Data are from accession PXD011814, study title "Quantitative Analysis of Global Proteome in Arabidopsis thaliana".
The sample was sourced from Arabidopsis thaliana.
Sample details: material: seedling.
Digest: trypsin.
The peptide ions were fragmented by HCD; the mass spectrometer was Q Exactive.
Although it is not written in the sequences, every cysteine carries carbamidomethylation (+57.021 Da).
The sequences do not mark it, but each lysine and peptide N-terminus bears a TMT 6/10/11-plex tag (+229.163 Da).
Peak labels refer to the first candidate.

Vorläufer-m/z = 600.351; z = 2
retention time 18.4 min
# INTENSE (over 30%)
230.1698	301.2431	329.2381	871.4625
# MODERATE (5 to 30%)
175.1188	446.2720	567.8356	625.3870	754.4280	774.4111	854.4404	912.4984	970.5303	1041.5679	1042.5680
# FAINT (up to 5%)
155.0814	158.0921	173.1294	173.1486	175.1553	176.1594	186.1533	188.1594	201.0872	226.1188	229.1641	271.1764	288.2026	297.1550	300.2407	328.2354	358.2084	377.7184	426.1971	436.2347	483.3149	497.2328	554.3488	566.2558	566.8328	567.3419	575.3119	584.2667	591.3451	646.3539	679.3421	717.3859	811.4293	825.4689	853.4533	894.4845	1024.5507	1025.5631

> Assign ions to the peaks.
175.1188 → y1 +R
288.2026 → y2 +I
446.2720 → y4 +AS
575.3119 → y5 +E
646.3539 → y6 +A
717.3859 → y7 +A
774.4111 → y8 +G
871.4625 → y9 +P
436.2347 → y9++
329.2381 → b1 +V
483.3149 → b3 +PG
554.3488 → b4 +A
625.3870 → b5 +A
754.4280 → b6 +E
825.4689 → b7 +A
912.4984 → b8 +S
158.0921 → y1-NH3
271.1764 → y2-NH3
358.2084 → y3-NH3
853.4533 → y9-H2O
854.4404 → y9-NH3
894.4845 → b8-H2O
301.2431 → a1
591.3451 → parent-H2O++
155.0814 → int. PG
201.0872 → int. AE
226.1188 → int. PGA
297.1550 → int. PGAA
426.1971 → int. PGAAE
497.2328 → int. PGAAEA
230.1698 → cleaved tag

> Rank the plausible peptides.
VPGAAEASIR
Confidence: near certain, 99%

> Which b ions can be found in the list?
b1, b3, b4, b5, b6, b7 and b8.

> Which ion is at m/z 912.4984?
Assignment for m/z 912.4984: b8, i.e. the first 8 residues (VPGAAEAS), charge 1+.